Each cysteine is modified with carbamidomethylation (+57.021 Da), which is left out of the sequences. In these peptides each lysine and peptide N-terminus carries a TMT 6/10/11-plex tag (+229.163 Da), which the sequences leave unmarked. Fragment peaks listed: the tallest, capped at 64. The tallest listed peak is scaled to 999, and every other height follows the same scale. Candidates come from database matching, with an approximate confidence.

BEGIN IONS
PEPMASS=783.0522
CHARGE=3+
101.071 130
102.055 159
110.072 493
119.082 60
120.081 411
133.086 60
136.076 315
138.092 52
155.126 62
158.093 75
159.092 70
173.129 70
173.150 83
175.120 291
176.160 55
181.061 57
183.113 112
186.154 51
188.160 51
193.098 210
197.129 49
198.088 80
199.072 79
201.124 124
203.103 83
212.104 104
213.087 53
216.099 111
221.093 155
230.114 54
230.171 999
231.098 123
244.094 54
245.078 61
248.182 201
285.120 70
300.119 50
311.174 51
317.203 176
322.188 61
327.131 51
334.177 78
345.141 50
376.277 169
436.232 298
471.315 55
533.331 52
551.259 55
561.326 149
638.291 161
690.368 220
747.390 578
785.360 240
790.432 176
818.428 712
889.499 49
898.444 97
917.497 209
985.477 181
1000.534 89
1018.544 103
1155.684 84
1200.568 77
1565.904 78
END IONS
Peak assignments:
- y1+, 175.12
- y2+, 322.19
- y3+, 436.23
- y4+, 551.26
- y5+, 638.29
- y6+, 785.36
- y7+, 898.44
- y8+, 985.48
- y10+, 1200.57
- b1+, 317.20
- b3+, 561.33
- b4+, 690.37
- b5+, 747.39
- b6+, 818.43
- b7+, 917.50
- b8+, 1018.54
- y1-NH3+, 158.09
- b8-H2O+, 1000.53
- a3+, 533.33
- a6+, 790.43
- a7+, 889.50
- VT-CO internal, 173.13
- VT-H2O internal, 183.11
- SQ-H2O internal, 198.09
- VT internal, 201.12
- TE-CO internal, 203.10
- TE-H2O internal, 213.09
- SQ internal, 216.10
- TE internal, 231.10
- ESQ-H2O internal, 327.13
- ESQ internal, 345.14
- Q immonium, 101.07
- E immonium, 102.06
- F immonium, 120.08
- whole tag, 230.17
Putative peptide: SPFEGAVTESQSLFSDNFR
Certainty: 0.99
Other candidates: n/a
Calculated mass: 2346.1331 Da | Precursor mass error: +0.7 ppm | Bonds covered: 16 of 18 | Species: Homo sapiens | Measured neutral mass: 2346.135 Da

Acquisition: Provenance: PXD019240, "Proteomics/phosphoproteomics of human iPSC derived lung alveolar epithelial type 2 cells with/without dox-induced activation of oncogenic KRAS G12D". The sample comes from Homo sapiens. Conditions of this sample: strain: iPSC line with NKX2-1 GFP and SFTPC tdTomato reporters; material: iPSC-derived alveolar epithelial type 2 cells; genotype: doxycycline-inducible KRAS G12D in AAVS1; extract: whole proteome; tmt mix: doxycycline vs vehicle. Protease: trypsin. Recorded on Q Exactive HF-X. The software merged each recognised isotope cluster into one peak at charge 1.